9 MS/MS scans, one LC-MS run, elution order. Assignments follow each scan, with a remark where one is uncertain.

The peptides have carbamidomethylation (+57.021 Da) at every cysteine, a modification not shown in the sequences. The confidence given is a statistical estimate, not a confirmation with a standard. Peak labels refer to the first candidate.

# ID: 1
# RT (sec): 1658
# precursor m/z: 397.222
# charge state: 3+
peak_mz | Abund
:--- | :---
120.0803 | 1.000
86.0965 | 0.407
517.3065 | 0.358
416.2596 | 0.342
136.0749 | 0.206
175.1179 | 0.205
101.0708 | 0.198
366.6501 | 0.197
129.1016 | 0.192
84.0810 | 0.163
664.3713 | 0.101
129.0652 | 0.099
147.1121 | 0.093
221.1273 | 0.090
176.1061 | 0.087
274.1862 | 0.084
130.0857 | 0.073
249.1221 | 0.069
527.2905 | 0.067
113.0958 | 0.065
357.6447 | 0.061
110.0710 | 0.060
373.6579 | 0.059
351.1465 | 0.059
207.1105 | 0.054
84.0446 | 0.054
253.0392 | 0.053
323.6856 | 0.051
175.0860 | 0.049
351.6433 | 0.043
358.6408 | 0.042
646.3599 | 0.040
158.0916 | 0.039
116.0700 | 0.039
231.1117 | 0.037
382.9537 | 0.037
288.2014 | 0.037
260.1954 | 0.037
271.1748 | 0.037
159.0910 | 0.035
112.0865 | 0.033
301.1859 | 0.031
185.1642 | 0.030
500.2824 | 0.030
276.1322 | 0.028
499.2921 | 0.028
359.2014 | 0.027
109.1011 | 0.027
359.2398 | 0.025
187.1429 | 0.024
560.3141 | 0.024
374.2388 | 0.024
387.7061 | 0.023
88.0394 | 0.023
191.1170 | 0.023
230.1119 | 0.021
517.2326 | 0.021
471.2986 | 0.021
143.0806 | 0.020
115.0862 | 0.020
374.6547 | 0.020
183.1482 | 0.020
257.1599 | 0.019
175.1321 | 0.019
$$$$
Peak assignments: no assignments
Sequences that fit: no reliable match

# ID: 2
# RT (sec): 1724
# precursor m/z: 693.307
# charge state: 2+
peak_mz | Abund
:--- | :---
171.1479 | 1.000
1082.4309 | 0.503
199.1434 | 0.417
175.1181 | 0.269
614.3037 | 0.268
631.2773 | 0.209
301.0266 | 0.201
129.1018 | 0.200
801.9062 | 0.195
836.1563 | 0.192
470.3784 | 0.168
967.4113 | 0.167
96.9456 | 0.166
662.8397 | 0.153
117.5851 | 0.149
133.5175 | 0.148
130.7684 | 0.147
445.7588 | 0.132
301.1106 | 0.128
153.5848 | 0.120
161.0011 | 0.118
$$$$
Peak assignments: no assignments
Sequences that fit: none found

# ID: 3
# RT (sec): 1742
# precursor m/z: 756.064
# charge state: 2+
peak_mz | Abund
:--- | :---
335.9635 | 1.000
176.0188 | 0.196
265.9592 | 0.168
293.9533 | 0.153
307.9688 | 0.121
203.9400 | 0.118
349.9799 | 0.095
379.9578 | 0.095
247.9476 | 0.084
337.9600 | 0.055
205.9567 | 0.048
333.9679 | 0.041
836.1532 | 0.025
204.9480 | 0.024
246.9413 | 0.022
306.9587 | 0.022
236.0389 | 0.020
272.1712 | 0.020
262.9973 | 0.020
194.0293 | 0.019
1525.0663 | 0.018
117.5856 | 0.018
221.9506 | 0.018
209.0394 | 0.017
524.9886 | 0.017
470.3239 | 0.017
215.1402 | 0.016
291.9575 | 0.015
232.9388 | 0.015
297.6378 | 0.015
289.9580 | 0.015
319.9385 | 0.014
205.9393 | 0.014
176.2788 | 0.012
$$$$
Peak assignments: no assignments
Sequences that fit: no confident match

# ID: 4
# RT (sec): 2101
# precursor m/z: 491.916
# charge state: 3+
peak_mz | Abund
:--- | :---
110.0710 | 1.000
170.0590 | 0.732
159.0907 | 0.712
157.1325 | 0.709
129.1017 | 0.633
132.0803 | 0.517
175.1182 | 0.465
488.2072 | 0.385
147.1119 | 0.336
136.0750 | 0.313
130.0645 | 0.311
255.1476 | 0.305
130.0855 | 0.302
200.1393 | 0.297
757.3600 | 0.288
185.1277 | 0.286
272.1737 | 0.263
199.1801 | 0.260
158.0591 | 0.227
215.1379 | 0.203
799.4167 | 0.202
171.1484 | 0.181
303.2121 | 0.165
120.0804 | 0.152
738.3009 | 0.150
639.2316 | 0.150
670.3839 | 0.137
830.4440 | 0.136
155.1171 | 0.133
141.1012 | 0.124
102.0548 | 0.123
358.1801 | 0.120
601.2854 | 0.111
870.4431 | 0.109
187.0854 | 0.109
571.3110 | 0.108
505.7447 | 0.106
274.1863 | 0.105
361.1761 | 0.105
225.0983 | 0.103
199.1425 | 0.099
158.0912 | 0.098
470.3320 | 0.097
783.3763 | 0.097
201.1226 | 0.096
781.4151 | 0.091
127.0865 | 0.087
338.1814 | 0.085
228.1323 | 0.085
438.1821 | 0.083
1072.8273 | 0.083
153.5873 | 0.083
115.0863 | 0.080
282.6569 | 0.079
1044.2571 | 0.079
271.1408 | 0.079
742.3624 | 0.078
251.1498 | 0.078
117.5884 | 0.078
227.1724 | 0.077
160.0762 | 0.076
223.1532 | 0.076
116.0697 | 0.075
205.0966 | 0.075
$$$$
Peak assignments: no assignments
Sequences that fit: no confident match

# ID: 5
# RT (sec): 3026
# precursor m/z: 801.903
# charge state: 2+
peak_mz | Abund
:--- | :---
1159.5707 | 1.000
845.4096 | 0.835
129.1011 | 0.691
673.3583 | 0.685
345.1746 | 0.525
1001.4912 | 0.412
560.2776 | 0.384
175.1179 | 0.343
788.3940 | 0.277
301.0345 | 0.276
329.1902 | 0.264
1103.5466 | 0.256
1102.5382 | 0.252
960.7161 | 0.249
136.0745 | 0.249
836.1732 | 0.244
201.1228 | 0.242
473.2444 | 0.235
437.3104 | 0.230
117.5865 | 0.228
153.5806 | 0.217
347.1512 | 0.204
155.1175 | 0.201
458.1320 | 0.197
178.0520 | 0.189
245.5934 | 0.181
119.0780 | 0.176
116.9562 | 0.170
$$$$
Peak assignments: no assignments
Sequences that fit: no confident match

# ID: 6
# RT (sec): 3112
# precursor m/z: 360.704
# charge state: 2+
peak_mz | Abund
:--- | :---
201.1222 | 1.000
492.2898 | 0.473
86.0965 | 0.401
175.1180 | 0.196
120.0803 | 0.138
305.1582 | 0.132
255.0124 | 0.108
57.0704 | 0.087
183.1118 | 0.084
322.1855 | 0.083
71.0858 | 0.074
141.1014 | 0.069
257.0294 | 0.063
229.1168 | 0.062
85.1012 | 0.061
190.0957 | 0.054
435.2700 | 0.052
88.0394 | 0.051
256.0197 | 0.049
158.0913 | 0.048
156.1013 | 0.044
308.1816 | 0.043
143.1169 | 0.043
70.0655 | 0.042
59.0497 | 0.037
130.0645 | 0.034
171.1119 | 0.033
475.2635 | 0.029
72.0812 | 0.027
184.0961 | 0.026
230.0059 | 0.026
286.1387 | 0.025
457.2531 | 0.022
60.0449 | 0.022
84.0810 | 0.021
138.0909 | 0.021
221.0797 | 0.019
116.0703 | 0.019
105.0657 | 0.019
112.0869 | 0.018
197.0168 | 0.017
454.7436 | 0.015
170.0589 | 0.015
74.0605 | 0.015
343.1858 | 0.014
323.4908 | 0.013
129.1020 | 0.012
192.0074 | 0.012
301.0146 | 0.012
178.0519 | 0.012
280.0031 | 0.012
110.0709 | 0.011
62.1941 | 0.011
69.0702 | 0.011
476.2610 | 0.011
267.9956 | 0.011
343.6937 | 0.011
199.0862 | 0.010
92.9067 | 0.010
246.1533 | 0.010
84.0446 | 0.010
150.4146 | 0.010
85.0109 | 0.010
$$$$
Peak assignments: no assignments
Sequences that fit: unknown

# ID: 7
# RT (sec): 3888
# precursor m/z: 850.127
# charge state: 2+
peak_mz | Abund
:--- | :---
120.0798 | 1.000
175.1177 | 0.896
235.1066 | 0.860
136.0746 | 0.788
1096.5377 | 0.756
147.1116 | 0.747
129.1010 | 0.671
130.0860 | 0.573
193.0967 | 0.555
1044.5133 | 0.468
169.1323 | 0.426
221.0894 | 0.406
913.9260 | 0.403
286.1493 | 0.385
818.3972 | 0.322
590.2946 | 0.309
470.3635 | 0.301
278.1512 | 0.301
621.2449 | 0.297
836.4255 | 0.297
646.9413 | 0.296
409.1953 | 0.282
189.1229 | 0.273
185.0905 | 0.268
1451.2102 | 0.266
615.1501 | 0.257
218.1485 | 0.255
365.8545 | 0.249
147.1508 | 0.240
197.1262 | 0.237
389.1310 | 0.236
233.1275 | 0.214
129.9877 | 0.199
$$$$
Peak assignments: no assignments
Sequences that fit: no confident match

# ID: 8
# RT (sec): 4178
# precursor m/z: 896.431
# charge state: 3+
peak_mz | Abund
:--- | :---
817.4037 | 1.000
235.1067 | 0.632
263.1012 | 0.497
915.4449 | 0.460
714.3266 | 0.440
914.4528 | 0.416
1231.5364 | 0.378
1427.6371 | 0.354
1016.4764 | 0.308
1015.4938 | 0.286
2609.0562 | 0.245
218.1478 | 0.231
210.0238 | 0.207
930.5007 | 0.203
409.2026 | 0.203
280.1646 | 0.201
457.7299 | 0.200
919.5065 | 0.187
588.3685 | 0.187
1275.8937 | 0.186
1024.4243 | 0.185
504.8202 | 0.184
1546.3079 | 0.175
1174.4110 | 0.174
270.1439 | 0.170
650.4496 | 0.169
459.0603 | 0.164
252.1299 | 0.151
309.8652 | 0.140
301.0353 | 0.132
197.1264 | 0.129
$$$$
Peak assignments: no assignments
Sequences that fit: no confident match

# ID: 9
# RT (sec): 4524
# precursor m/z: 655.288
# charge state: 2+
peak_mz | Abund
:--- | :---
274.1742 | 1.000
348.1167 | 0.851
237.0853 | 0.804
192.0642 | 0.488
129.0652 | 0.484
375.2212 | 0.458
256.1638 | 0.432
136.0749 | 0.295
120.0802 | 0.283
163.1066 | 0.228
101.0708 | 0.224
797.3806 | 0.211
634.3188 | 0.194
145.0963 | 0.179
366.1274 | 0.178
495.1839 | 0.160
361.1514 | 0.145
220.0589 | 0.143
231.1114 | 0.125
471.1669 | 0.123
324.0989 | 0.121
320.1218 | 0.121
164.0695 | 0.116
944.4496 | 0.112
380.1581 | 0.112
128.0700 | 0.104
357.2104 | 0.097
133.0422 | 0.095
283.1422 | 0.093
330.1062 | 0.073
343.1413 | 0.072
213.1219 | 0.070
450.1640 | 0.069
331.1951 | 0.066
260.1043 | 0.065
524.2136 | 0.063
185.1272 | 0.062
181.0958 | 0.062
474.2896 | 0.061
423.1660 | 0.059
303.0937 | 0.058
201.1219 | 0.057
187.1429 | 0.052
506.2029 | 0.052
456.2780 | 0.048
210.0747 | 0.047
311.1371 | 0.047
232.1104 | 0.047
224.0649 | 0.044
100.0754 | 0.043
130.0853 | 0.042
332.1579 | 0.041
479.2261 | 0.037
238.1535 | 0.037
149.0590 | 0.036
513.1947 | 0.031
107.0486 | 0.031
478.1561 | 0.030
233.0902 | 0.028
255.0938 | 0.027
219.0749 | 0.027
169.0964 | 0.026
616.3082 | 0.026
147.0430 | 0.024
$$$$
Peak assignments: no assignments
Sequences that fit: no reliable match

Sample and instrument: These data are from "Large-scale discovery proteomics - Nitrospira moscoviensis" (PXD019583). The sample comes from Nitrospira moscoviensis. Sample details: run type: fraction series; strain: M-1; genome: NZ_CP011801.1; material: cells; medium: NOB mineral salts medium with nitrite; setting: membrane bioreactor, steady state; extract: soluble protein fraction, high pH reversed-phase fractionated; fraction: high pH fraction 4. The peptides result from digestion with trypsin. Instrument of acquisition: Q Exactive.